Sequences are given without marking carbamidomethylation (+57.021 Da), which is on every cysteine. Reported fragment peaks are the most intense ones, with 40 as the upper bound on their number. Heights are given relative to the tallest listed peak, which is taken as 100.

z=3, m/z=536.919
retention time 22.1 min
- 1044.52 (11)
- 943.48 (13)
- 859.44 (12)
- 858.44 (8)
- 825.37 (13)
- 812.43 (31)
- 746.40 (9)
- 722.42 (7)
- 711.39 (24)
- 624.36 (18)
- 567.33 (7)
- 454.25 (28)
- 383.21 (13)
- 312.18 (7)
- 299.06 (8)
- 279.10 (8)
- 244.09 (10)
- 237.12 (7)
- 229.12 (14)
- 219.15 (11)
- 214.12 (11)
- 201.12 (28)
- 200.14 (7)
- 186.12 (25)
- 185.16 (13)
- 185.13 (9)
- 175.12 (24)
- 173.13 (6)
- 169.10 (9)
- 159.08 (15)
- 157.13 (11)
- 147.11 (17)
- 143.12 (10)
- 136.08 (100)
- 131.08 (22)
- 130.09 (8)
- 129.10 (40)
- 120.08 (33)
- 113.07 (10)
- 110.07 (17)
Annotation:
175.12  y1
312.18  y2
383.21  y3
454.25  y4
567.33  y5
624.36  y6
711.39  y7
812.43  y8
943.48  y9
1044.52  y10
159.08  b2
131.08  a2
157.13  int IA-CO
185.13  int IA
244.09  int DQ
279.10  int YD
110.07  immonium H
136.08  immonium Y
Candidate sequences:
#1 GTYDQTMTSGIAAHR, probability 99%
Elemental formula: C66H105N21O24S; Calculated mass: 1607.7362 Da; Explained intensity: 55%; Precursor neutral mass: 1607.735 Da

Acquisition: The sample: organism: human gut metagenome; material: feces (ex vivo cultured gut microbiota). The digest was prepared with trypsin. Acquisition details: instrument Orbitrap Exploris 480, fragmentation HCD.